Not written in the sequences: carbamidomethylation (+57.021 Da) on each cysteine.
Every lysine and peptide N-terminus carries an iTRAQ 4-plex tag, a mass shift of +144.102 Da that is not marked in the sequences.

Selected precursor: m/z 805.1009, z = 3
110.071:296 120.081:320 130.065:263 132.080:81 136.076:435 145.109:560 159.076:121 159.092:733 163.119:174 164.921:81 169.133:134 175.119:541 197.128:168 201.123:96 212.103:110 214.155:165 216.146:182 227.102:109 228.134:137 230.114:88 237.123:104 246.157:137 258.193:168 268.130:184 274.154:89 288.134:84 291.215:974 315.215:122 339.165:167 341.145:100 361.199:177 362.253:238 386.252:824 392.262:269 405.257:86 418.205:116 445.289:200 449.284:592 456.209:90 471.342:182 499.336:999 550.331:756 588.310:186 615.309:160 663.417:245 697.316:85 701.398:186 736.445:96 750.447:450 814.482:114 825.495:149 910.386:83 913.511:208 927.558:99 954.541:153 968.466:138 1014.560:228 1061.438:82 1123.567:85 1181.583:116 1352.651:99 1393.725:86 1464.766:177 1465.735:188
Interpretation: LQIPGTAETGTWTYSITGTK
Est. probability: 99%
Modified residues: only the fixed ones
Elemental formula: C103[13C]6H173N25[15N]2O34
Precursor error: +1.2 ppm
Intensity explained: 58%
Bonds covered: 13 of 19
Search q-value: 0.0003
Peaks accounted for:
  291.215 y1
  392.262 y2
  449.284 y3
  550.331 y4
  663.417 y5
  750.447 y6
  913.511 y7
  1014.560 y8
  258.193 b1
  386.252 b2
  499.336 b3
  825.495 b7
  954.541 b8
  736.445 b6-H2O
  471.342 a3
  159.076 int(GT)
  201.123 int(SI)
  212.103 int(GTA-H2O)
  230.114 int(GTA)
  288.134 int(TW)
  456.209 int(PGTAE)
  136.076 immonium Y
  159.092 immonium W
  145.109 cleaved tag

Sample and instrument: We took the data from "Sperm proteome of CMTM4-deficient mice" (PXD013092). Sampled organism(s): Mus musculus. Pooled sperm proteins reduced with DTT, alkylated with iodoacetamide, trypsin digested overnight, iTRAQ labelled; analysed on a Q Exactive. Sample conditions: material: sperm; itraq mix: Cmtm4 knockout and wild type. Digestion protease: trypsin. The instrument in this experiment was Q Exactive.